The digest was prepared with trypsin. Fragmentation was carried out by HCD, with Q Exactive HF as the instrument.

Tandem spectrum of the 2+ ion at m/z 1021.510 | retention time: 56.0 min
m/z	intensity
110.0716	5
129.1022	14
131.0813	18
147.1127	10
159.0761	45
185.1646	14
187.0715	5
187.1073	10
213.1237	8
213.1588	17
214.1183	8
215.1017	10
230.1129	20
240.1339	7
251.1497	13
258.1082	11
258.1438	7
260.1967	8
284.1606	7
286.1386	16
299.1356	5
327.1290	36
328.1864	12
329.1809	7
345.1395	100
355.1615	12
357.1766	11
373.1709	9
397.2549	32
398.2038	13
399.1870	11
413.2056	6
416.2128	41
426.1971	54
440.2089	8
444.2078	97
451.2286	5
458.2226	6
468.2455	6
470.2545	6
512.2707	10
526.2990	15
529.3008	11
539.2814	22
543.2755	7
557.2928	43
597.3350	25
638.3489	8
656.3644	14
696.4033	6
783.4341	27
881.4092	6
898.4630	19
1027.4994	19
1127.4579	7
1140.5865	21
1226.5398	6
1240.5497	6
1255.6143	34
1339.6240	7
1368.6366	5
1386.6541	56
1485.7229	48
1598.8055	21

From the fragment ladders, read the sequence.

Precursor neutral mass is 2041.005 Da (m/z 1021.510, charge state 2+).

y series, reading in from the C-terminus, initial value water plus a proton (19.018):
y1 147.1127: +128.0949 = K
y2 260.1967: +113.0840 = L/I
y3 397.2549: +137.0582 = H
y4 526.2990: +129.0441 = E
y5 597.3350: +71.0360 = A
y6 696.4033: +99.0683 = V
y7 783.4341: +87.0308 = S
y8 898.4630: +115.0289 = D
y9 1027.4994: +129.0364 = E
y10 1140.5865: +113.0871 = L/I
y11 1255.6143: +115.0278 = D
y12 1386.6541: +131.0398 = M
y13 1485.7229: +99.0688 = V
y14 1598.8055: +113.0826 = L/I
MH+ - last y ion: 443.21 = a stretch that the mass alone does not identify

b series, N-terminal residue first, counted from a proton (1.007):
b2 159.0761: +158.0688 = a gap that could be A + S, or G + T
b3 230.1129: +71.0368 = A
b4 345.1395: +115.0266 = D
b5 444.2078: +99.0683 = V
b6 557.2928: +113.0850 = L/I
b7 656.3644: +99.0716 = V

From these steps alone: [158.0688]ADVLVMDLEDSVAEHLK. Any L could be I.

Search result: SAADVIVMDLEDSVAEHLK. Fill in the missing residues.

The gap of 158.0688 is SA, calculated 158.069.
The peptide's calculated mass is 2041.004 Da.

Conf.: very strong
Peak labels: 110.0716: imm(H); 129.1022: y1-H2O; 131.0813: a2; 147.1127: y1; 159.0761: b2; 185.1646: internal VI-CO; 187.0715: internal AD; 187.1073: internal SV; 213.1588: internal VI; 215.1017: internal DV; 230.1129: b3; 240.1339: internal SVA-H2O; 251.1497: internal HL; 258.1082: internal AAD; 258.1438: internal SVA; 260.1967: y2; 286.1386: internal ADV; 327.1290: b4-H2O; 328.1864: internal DVI; 345.1395: b4; 357.1766: internal AADV; 373.1709: internal DSVA; 397.2549: y3; 416.2128: a5; 426.1971: b5-H2O; 444.2078: b5; 451.2286: internal AEHL; 526.2990: y4; 529.3008: a6; 539.2814: b6-H2O; 557.2928: b6; 597.3350: y5; 638.3489: b7-H2O; 656.3644: b7; 696.4033: y6; 783.4341: y7; 898.4630: y8; 1027.4994: y9; 1140.5865: y10; 1255.6143: y11; 1368.6366: y12-H2O; 1386.6541: y12; 1485.7229: y13; 1598.8055: y14